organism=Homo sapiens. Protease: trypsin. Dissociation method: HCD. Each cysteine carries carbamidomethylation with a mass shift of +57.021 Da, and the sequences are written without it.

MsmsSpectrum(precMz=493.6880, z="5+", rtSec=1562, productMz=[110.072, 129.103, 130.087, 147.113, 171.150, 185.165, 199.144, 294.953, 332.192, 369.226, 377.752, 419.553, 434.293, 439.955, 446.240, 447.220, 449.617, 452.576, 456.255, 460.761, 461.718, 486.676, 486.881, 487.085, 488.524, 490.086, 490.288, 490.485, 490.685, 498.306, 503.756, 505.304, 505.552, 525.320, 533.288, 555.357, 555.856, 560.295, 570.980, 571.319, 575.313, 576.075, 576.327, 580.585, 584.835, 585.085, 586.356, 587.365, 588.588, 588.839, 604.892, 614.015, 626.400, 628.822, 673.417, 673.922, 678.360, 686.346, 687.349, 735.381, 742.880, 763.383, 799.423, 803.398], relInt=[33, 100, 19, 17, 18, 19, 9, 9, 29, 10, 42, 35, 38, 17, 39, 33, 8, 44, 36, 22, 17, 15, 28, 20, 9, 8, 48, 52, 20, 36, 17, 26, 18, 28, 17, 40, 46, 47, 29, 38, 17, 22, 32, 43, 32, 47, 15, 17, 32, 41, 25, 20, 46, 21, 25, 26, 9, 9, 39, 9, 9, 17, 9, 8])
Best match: IVREKKILEVHIDKGMKDGQK
How sure: high, 99%
Competing matches: n/a
Modifications: none | Elemental formula: C108H190N32O31S | Calculated monoisotopic mass: 2463.3995 Da | Mass error: +1.6 ppm | Explained intensity: 63% | Cleavages seen: 15 of 20 | Source protein: DnaJ homolog subfamily A member 1 (DNAJA1, P31689) | Position in protein: 201-221 | Species: Homo sapiens
Explained peaks:
y1 147.113
y3 332.192
y4 447.220
y5 575.313
y7 763.383
y8^2+ 446.240
y9^2+ 503.756
y10^2+ 560.295
y11^2+ 628.822
y11^3+ 419.553
y12^2+ 678.360
y12^3+ 452.576
y13^2+ 742.880
y14^2+ 799.423
y14^3+ 533.288
y15^3+ 570.980
b4 498.306
b5 626.400
b6^2+ 377.752
b7^2+ 434.293
b9^2+ 555.357
b10^2+ 604.892
b11^2+ 673.417
b13^3+ 525.320
y1-18 129.103
y1-17 130.087
a2 185.165
parent-18^5+ 490.086
parent-17^5+ 490.288
imm(H) 110.072
parent-17^5+ 13C 490.485
parent-17^5+ 13C2 490.685
b9^2+ 13C 555.856
y15^3+ 13C 571.319
b11^2+ 13C 673.922